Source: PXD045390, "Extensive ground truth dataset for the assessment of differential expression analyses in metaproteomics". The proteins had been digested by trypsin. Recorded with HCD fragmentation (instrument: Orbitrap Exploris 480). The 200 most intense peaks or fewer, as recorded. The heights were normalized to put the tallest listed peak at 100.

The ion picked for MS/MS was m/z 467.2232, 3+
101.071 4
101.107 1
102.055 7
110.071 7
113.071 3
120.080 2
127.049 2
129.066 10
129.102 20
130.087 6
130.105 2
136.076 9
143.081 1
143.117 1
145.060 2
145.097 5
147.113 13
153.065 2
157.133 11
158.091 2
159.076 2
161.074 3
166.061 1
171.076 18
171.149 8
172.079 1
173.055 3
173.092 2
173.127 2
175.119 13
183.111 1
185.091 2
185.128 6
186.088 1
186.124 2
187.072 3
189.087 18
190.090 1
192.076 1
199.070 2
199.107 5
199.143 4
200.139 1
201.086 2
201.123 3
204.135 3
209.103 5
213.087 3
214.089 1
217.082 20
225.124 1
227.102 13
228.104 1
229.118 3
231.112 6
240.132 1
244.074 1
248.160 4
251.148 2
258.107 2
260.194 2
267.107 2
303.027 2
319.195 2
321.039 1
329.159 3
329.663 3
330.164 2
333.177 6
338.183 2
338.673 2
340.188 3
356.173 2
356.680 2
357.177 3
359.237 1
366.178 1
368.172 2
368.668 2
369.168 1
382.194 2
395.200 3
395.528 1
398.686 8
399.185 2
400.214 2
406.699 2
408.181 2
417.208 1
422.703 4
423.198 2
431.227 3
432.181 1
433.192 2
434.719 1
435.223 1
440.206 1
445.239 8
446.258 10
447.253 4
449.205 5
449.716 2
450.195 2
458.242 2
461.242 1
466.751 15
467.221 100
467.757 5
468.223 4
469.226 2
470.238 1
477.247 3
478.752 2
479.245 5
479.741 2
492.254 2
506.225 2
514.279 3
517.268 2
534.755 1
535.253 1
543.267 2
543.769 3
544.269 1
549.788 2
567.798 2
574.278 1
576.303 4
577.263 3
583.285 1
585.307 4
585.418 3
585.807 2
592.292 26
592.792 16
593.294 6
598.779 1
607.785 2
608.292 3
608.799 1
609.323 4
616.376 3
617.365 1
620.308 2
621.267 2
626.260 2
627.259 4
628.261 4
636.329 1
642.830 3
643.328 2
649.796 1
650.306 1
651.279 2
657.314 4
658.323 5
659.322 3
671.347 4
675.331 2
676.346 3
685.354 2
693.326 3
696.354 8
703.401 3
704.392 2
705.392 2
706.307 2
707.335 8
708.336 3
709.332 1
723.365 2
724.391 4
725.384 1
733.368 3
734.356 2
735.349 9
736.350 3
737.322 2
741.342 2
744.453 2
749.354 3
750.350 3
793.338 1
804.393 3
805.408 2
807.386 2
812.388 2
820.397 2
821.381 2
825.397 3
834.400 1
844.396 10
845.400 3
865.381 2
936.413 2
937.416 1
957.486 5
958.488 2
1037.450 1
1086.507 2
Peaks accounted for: 147.113 (y1 +K), 248.160 (y2 +T), 319.195 (y3 +A), 447.253 (y4 +Q), 576.303 (y5 +E), 707.335 (y6 +M), 844.396 (y7 +H), 422.703 (y7 2+), 957.486 (y8 +I), 479.245 (y8 2+), 543.769 (y9 2+ +E), 592.292 (y10 2+ +P), 395.200 (y10 3+), 217.082 (b2 +TD), 693.326 (b6), 129.102 (y1-H2O), 130.087 (y1-NH3), 470.238 (y8-H2O 2+), 534.755 (y9-H2O 2+), 583.285 (y10-H2O 2+), 199.070 (b2-H2O), 189.087 (a2), 467.221 (precursor 3+), 340.188 (int PEI), 477.247 (int PEIH), 101.071 (immonium Q), 101.107 (immonium K), 102.055 (immonium E), 110.071 (immonium H), 130.105 (y1-H2O M+1), 190.090 (a2 M+1), 535.253 (y9-H2O 2+ M+1), 544.269 (y9 2+ M+1), 592.792 (y10 2+ M+1), 593.294 (y10 2+ M+2), 708.336 (y6 M+1), 845.400 (y7 M+1), 958.488 (y8 M+1)
Match: TDPEIHMEQATK
Confidence: 0.99
Alternative assignments: -
Monoisotopic mass: 1398.6449 Da
Precursor mass error: +2.0 ppm
Species: Rhizobium johnstonii
Residues whose order the peaks leave open: T1-D2
Likely interfering peptide: M[Oxidation]KETAESYLGEK, 3+, precursor 467.89. Ions: 333.177 (y3), 446.258 (y4), 506.225 (b4), 577.263 (b5), 609.323 (y5), 696.354 (y6), 706.307 (b6), 793.338 (b7), 825.397 (y7)